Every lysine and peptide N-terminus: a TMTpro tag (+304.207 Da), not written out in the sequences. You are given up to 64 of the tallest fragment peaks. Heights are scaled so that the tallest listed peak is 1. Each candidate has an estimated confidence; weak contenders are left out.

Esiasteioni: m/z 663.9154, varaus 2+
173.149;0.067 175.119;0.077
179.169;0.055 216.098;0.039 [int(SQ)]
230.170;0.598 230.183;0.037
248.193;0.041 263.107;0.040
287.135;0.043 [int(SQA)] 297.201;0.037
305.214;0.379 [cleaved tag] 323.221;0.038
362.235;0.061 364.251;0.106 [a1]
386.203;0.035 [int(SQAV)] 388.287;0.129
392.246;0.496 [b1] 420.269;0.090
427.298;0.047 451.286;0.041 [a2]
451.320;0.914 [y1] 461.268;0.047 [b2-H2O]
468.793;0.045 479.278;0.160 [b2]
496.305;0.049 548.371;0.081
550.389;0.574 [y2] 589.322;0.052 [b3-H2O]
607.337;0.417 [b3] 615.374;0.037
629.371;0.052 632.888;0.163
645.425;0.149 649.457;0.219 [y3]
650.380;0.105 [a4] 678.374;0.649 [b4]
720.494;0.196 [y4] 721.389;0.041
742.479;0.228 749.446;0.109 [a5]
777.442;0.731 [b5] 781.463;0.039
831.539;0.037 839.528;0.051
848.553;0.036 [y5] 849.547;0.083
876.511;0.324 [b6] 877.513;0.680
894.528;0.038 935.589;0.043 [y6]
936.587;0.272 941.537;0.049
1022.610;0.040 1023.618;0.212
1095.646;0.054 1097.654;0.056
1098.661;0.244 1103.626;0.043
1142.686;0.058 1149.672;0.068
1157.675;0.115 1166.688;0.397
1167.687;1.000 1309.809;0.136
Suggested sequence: SSQAVVK
Certainty: 99%
Modifications: only the fixed ones; Molecular formula: C46[13C]14H105N11[15N]4O17; Monoisotopic mass: 1325.8164 Da; Explained intensity: 49%; Cleavages seen: 6 of 6; Species: Mus musculus; Precursor neutral mass: 1325.816 Da

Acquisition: Sample source (organism): Mus musculus. Sample conditions: strain: C57BL/6J; genotype: wild type; mixed in run: ages 6, 15, 24 and 30 months. The peptides result from digestion with trypsin. The peptides were measured on Orbitrap Fusion Lumos.